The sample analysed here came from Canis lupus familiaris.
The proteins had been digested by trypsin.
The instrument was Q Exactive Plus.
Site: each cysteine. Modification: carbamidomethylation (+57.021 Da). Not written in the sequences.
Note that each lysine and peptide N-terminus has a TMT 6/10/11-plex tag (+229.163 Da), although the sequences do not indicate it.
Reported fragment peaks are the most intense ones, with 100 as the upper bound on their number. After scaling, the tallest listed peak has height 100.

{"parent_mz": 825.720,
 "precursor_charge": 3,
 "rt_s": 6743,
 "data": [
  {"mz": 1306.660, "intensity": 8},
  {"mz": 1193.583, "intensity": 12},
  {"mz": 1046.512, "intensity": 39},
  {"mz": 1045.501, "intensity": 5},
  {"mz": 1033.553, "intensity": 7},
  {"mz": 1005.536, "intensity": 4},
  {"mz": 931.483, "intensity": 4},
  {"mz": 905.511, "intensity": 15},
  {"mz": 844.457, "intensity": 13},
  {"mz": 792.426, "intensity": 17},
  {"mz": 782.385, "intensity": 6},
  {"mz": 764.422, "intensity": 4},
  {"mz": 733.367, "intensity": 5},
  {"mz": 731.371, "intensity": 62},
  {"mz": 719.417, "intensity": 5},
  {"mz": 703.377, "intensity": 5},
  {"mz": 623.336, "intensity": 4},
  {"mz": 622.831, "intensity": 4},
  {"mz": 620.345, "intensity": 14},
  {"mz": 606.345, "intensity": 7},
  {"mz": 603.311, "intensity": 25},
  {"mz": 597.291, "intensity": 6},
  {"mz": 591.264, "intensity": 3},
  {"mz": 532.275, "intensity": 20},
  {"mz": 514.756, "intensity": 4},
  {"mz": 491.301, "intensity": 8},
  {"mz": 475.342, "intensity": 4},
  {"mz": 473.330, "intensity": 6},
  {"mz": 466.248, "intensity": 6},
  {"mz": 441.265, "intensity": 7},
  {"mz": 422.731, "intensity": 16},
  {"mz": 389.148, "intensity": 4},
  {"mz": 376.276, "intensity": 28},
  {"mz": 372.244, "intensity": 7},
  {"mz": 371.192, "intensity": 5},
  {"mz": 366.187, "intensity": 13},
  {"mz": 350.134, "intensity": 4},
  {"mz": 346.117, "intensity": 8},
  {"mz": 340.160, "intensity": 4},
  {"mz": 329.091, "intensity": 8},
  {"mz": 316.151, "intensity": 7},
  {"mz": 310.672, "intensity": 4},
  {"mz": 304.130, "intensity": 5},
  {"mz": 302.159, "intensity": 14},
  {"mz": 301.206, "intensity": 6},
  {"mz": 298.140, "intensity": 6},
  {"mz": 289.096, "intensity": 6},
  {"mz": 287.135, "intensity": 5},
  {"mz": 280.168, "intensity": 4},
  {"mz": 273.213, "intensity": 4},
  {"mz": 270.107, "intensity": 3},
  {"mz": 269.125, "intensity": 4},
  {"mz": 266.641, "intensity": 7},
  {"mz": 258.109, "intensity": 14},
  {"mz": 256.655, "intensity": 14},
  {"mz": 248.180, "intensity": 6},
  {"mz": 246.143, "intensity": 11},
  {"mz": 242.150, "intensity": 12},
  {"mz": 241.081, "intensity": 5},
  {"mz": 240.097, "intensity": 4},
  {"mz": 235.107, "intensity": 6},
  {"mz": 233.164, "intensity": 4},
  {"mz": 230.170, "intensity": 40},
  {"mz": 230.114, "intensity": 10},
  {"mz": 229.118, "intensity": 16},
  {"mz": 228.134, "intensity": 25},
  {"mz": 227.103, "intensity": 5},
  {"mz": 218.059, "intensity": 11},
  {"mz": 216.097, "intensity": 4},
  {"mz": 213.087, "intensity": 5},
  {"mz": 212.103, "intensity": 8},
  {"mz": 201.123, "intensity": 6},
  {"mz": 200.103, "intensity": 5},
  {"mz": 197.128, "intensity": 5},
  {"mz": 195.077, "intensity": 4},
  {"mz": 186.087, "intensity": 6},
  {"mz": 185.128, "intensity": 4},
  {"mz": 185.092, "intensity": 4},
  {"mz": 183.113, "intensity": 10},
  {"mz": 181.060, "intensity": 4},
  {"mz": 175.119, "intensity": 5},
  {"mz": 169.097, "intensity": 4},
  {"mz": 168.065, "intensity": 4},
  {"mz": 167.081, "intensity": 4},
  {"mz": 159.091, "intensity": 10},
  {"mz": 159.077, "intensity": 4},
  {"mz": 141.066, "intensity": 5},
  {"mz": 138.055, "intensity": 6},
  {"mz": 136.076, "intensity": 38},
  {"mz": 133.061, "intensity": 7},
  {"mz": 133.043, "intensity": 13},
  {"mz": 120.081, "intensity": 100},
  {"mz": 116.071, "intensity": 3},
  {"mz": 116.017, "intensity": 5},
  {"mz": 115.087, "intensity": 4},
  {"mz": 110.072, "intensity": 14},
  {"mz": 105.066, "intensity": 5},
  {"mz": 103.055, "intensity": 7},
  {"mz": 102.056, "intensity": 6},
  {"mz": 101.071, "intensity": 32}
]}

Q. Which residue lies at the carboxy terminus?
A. V = valine.

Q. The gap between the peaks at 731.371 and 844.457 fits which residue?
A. Gap: 113.086 | Match: leucine or isoleucine (L/I) | Residue mass: 113.084

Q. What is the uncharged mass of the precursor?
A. Computed: 2474.138 Da. Method: (m/z − 1.00728) × 3.

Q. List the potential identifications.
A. AACAQLSDFLQEYGTQGCQV (firm)

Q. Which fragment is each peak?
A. 246.143 is y(2) | 591.264 is y(5) | 301.206 is b(1) | 372.244 is b(2) | 532.275 is b(3) | 603.311 is b(4) | 731.371 is b(5) | 844.457 is b(6) | 931.483 is b(7) | 1046.512 is b(8) | 1193.583 is b(9) | 1306.660 is b(10) | 228.134 is y(2)-H2O | 229.118 is y(2)-NH3 | 389.148 is y(3)-NH3 | 273.213 is a(1) | 703.377 is a(5) | 269.125 is internal-GTQ-H2O | 287.135 is internal-GTQ | 298.140 is internal-LSD-H2O | 316.151 is internal-LSD | 346.117 is internal-QGC | 350.134 is internal-SDF | 371.192 is internal-LQE | 101.071 is Q immonium | 102.056 is E immonium | 120.081 is F immonium | 133.043 is C(cam) immonium | 136.076 is Y immonium | 230.170 is cleaved tag

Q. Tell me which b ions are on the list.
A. b1, b2, b3, b4, b5, b6, b7, b8, b9 and b10.

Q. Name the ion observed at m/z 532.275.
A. You are looking at b(3) at m/z 532.275, which corresponds to the first 3 residues (AAC), charge 1+.

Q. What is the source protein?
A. C4a anaphylatoxin (LOC481722, A0A8P0PB17), residues 1879 to 1898 (shared; other genes: 1).

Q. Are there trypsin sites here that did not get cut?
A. Missed sites: 0.